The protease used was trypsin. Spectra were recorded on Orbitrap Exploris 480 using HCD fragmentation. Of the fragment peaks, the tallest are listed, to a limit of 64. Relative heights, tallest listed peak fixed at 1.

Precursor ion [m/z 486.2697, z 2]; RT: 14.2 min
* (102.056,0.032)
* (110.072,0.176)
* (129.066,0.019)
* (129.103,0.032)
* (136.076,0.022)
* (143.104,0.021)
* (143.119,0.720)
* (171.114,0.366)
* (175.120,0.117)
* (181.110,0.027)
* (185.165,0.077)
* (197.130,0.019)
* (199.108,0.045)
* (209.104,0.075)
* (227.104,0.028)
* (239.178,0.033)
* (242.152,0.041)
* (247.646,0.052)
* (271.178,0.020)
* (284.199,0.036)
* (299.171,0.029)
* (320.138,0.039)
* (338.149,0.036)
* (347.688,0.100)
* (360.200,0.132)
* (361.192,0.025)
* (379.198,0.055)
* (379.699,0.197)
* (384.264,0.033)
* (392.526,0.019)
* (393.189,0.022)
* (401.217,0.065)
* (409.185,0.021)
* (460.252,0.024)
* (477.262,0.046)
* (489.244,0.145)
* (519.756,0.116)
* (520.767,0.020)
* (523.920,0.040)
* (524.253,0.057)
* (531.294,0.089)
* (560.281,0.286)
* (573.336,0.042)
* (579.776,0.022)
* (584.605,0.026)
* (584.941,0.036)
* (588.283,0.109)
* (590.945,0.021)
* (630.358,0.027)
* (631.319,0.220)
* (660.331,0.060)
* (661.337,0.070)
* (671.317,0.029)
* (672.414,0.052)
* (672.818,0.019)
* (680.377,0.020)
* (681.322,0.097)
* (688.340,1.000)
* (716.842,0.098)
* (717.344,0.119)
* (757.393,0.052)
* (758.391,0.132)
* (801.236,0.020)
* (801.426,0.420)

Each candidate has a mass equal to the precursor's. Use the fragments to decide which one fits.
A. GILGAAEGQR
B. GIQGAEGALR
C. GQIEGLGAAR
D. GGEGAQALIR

Answer: A (GILGAAEGQR).

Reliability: almost certain, 99%
Marked peaks: y7 = 688.340, a2 = 143.119, y8 = 801.426, b2 = 171.114, y5 = 560.281, y6 = 631.319, y4 = 489.244, y3 = 360.200, y1 = 175.120, y8++ = 401.217, parent-H2O++ = 477.262, LGA internal = 242.152, b3 = 284.199, E immonium = 102.056, y7-NH3 = 671.317, GA internal = 129.066